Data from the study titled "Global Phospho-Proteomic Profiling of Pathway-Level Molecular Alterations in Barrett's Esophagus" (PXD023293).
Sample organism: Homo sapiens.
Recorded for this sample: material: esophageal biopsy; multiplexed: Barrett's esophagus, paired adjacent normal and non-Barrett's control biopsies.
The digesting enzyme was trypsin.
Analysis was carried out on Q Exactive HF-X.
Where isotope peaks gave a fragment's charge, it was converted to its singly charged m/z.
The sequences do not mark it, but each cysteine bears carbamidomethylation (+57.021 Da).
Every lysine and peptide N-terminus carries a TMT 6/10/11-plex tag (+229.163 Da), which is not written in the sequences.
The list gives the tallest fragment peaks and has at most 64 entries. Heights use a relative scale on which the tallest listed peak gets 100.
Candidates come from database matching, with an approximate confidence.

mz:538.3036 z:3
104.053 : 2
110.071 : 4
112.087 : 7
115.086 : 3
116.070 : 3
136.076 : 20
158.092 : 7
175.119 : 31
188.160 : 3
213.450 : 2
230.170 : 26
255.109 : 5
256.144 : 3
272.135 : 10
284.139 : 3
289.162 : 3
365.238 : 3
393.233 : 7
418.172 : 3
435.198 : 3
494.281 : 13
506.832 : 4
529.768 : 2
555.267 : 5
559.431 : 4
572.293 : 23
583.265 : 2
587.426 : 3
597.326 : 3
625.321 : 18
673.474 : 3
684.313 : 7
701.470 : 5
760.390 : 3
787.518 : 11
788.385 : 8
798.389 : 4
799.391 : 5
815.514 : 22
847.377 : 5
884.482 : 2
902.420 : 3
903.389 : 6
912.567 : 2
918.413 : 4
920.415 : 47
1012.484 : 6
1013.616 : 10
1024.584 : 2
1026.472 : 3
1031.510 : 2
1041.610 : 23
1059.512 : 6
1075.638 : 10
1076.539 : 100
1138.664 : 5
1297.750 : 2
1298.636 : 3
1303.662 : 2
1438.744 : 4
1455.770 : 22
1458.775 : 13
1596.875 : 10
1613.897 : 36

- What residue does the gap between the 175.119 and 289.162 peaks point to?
  The gap is 114.043, which matches asparagine (N), residue mass 114.043.

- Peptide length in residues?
  9 residues.

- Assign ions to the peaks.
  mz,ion
175.119,y1
289.162,y2
572.293,y4
798.389,y6
1026.472,y8
587.426,b1
701.470,b2
815.514,b3
912.567,b4
1041.610,b5
1138.664,b6
158.092,y1-NH3
272.135,y2-NH3
555.267,y4-NH3
684.313,y5-NH3
1024.584,b5-NH3
559.431,a1
673.474,a2
787.518,a3
1013.616,a5
112.087,Imm-R-NH3
230.170,whole tag

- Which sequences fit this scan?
  KNNPEPWNR (0.99)

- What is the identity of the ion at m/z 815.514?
  At m/z 815.514 the ion is b3, which denotes the first 3 residues (KNN), charge 1+.

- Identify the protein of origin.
  NADH dehydrogenase [ubiquinone] 1 alpha subcomplex subunit 4-like 2 (NDUFA4L2, Q9NRX3), residues 53 to 61.

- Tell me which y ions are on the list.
  y1, y2, y4, y6 and y8.

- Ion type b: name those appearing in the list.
  b1, b2, b3, b4, b5 and b6.